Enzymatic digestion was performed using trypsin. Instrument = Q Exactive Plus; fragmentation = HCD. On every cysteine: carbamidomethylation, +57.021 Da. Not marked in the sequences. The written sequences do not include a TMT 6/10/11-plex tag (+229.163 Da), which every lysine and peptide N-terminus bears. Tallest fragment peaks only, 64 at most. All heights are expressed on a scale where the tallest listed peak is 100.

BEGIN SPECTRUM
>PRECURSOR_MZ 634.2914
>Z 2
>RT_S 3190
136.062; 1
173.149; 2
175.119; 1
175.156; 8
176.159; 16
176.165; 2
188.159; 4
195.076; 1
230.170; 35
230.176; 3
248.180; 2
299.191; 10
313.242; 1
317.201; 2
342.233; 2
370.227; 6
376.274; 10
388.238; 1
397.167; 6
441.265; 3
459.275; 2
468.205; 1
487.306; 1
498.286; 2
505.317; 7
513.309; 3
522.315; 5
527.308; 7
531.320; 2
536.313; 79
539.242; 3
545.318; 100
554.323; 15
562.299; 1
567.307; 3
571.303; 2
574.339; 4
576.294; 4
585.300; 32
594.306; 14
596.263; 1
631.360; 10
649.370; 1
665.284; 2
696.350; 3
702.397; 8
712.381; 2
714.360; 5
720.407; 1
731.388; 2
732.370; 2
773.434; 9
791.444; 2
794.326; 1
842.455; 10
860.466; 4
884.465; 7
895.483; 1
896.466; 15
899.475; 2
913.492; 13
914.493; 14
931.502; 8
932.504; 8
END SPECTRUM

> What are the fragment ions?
{"y1 +K": 376.274, "y2 +E": 505.317, "b1 +S(ph)": 397.167, "b2 +A": 468.205, "b3 +A": 539.242, "b4 +G": 596.263, "y2-H2O": 487.306, "y3-H3PO4": 574.339, "y4-H3PO4": 631.360, "y5-H3PO4": 702.397, "y6-H3PO4": 773.434, "b2-H3PO4": 370.227, "b3-H3PO4": 441.265, "b4-H3PO4": 498.286, "b5-H3PO4": 665.284, "b6-H3PO4": 794.326, "parent-H3PO4^2+": 585.300, "whole tag": 230.170}

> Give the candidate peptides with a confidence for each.
S(ph)AAGS(ph)EK (99%)

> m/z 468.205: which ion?
Peak at m/z 468.205, assigned b2: the first 2 residues (SA), charge 1+.